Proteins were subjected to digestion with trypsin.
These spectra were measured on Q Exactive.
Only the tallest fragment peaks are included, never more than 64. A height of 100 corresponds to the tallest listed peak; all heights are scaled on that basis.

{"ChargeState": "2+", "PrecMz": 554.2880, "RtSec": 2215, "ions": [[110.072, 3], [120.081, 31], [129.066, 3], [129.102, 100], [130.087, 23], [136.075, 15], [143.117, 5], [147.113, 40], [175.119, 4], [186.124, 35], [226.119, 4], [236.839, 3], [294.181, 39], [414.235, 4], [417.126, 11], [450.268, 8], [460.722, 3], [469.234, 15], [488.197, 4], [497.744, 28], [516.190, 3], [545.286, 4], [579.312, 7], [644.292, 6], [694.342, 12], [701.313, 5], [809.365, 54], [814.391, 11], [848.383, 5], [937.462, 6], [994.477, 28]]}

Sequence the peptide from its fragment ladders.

For the precursor at m/z 554.2880 in charge state 2+, the neutral mass is 1106.561 Da.

y ions read from the C-terminal end; the starting point is water plus a proton (19.018):
y1 147.113: +128.095 = K
y2 294.181: +147.068 = F
y(n) 450.268: +156.087 = a gap (could be R, or G + V, in either order)
y(n) 579.312: +129.044 = E
y(n) 694.342: +115.030 = D
y(n) 809.365: +115.023 = D
y(n) 937.462: +128.097 = K
y(n) 994.477: +57.015 = G
Whole peptide (MH+) minus the last y ion: 113.09 = L/I

b ions, from the N-terminus, starting at a proton (1.007):
b(n) 414.235: +413.228 = an unresolved gap
b(n) 814.391: +400.156 = an unresolved gap
MH+ minus water minus the last b ion: 275.17 = a gap (could be F + K, in either order)

So far the sequence reads LGKDDE{156.087}FK, with masses in place of the unread parts. L is written for L/I.

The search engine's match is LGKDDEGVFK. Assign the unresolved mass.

156.087: GV, 156.090 by calculation
Its calculated mass is 1106.561 Da, and the precursor gives 1106.561.

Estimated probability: 99%
Peak annotations:
m/z 129.102: y1-H2O
m/z 809.365: y7
m/z 147.113: y1
m/z 294.181: y2
m/z 186.124: GK internal
m/z 120.081: F immonium
m/z 994.477: y9
m/z 497.744: y9^2
m/z 130.087: y1-NH3
m/z 469.234: y8^2
m/z 694.342: y6
m/z 814.391: b8
m/z 417.126: DDEG internal
m/z 450.268: y4
m/z 579.312: y5
m/z 937.462: y8
m/z 143.117: a2
m/z 414.235: b4
m/z 545.286: prec-H2O^2
m/z 488.197: KDDE internal
m/z 460.722: y8-NH3^2